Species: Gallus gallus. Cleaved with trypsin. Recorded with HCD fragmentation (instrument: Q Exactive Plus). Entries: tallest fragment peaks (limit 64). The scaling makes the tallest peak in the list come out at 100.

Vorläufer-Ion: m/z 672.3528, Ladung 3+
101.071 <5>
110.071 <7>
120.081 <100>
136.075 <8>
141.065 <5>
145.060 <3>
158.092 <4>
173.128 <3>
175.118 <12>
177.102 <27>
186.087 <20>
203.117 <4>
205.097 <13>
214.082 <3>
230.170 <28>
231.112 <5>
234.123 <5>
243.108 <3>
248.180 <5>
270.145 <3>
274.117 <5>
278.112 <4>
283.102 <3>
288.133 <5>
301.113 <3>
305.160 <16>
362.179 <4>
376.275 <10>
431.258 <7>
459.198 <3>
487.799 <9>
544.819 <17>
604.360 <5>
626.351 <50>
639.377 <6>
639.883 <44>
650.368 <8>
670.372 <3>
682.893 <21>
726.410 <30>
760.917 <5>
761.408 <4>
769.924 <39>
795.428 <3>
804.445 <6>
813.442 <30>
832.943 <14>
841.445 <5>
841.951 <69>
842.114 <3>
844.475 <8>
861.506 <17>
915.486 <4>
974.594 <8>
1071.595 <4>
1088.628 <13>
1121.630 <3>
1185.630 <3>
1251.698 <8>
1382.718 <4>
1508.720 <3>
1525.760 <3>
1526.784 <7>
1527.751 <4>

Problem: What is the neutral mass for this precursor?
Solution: By the relation M = (m/z − 1.00728) × 3, M is 2014.037 Da.

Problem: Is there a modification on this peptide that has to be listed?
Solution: Yes, the peptide bears a TMT 6/10/11-plex tag on K17.

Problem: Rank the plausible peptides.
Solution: AGGFGSSSLYNLGSANK[TMT6plex]R
Probability correct: 99%
Other possibilities: none in contention

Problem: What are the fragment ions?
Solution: a2 = 101.07 | imm(F) = 120.08 | imm(Y) = 136.08 | int. GS = 145.06 | a3 = 158.09 | y1 = 175.12 | int. GF-28 = 177.10 | b3 = 186.09 | int. GF = 205.10 | intact tag = 230.17 | int. YN = 278.11 | y6^2 = 431.26 | b6-18 = 459.20 | y7^2 = 487.80 | y8^2 = 544.82 | y9^2 = 626.35 | y10^2 = 682.89 | y11^2 = 726.41 | y12-18^2 = 760.92 | y12-17^2 = 761.41 | y12^2 = 769.92 | y13^2 = 813.44 | y14-18^2 = 832.94 | y14^2 = 841.95 | y6-17 = 844.48 | y6 = 861.51 | y15^2 = 915.49 | y7 = 974.59 | y8 = 1088.63 | y9 = 1251.70

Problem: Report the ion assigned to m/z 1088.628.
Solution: At m/z 1088.628: y8, corresponding to the last 8 residues (NLGSANKR), charge 1+.